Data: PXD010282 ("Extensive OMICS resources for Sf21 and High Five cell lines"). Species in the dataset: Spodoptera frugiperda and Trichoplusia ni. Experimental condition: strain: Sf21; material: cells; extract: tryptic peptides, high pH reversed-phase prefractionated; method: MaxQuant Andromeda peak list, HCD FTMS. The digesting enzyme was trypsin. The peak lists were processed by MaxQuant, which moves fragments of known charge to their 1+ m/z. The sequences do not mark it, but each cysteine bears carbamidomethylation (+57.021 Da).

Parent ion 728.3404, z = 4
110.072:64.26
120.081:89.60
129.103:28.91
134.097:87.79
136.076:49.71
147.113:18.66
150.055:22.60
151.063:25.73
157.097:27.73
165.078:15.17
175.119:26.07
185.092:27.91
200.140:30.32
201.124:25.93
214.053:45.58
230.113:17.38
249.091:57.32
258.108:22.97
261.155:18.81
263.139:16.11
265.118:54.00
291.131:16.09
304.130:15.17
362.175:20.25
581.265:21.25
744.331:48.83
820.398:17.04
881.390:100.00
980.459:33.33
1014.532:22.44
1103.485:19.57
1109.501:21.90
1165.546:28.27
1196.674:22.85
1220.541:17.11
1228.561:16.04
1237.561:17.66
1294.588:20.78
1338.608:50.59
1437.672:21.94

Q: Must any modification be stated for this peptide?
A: Yes, record oxidation on M2 and oxidation on M7.

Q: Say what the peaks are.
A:
imm H	110.072
imm Y	136.076
y1	175.119
b2-CH4SO	185.092
VT internal	201.124
TQ internal	230.113
b2	249.091
QE internal	258.108
b3	362.175
y4	581.265
y5	744.331
y6	881.390
y7	980.459
b9	1103.485
y8	1109.501
b19^2+	1165.546
y9-NH3	1220.541
y9	1237.561
y10	1338.608
y11	1437.672

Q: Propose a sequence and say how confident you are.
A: TM[Oxidation]LITHM[Oxidation]QDLQEVTQEVHYENYR, high

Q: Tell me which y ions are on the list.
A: y1, y4, y5, y6, y7, y8, y9, y10 and y11.

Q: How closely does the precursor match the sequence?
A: With a calculated m/z of 728.3404, the error comes to 0.0 ppm.

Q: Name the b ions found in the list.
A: b2, b3, b9 and b19.

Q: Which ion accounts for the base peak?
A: m/z: 881.390 | Ion: y6 | Description: the last 6 residues (HYENYR), charge 1+